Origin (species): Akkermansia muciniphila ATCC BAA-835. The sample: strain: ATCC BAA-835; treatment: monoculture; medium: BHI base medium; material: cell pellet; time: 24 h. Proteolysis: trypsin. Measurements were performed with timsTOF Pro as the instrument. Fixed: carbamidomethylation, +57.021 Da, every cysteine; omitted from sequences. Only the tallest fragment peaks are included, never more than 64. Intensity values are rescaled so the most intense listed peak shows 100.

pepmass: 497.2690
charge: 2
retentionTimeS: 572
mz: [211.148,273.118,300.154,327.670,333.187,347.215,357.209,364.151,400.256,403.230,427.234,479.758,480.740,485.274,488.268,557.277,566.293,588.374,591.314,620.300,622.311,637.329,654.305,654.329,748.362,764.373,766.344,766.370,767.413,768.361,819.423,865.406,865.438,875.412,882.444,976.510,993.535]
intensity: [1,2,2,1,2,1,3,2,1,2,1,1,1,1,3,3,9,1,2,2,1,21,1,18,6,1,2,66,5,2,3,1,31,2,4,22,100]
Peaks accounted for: 273.118 [y2-NH3] | 300.154 [internal VEA] | 357.209 [b3] | 364.151 [internal EAY] | 403.230 [y3] | 488.268 [p-H2O++] | 566.293 [y4] | 591.314 [b5] | 620.300 [y5-NH3] | 637.329 [y5] | 748.362 [y6-H2O] | 766.370 [y6] | 819.423 [b7] | 865.438 [y7] | 993.535 [p]
Best hit: KVEAYLDR, probability 0.99
Precursor mass error: -5.7 ppm; Intensity explained: 78%; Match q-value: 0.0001; Protein: Uncharacterized protein (Amuc_2112, B2UPP3); Residues: 408-415; Taxon: Akkermansia muciniphila; Stretches of unproven order: L6-D7